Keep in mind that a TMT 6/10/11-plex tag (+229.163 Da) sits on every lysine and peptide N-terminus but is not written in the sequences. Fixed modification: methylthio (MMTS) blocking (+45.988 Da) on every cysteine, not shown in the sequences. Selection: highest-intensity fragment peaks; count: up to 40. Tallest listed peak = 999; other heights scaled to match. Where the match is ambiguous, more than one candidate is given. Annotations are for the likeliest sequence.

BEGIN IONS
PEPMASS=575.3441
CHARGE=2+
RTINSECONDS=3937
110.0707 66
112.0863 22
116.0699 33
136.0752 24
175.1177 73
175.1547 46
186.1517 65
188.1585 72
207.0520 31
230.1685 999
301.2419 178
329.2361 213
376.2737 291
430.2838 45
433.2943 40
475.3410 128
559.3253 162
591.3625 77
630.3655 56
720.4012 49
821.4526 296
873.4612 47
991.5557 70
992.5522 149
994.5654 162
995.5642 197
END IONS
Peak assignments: {"230.1685": "whole tag", "301.2419": "a1", "329.2361": "b1", "376.2737": "y1", "430.2838": "b2", "433.2943": "y2", "559.3253": "b3", "591.3625": "y4", "630.3655": "b4", "720.4012": "y5", "821.4526": "y6"}
Sequence: VTEASGK (0.99)
Molecular formula: C44[13C]8H90N10[15N]2O16
Error: -6.1 ppm
Explained intensity: 67%
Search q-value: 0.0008
Measured neutral mass: 1148.674 Da
Order taken from the database: none

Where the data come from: The study covers Mus musculus and Rattus norvegicus. The study asks how soluble guanylyl cyclase (GC1) alpha subunit transfers nitrosothiols to other proteins (transnitrosation) under oxidative stress, including to oxidized thioredoxin 1 and RhoA. Cysteine S-nitrosation targets were identified by TMT-labelled quantitative proteomics with biotin-switch enrichment of modified peptides. The peptides come from proteins digested with trypsin. The peptides were measured on Q Exactive HF.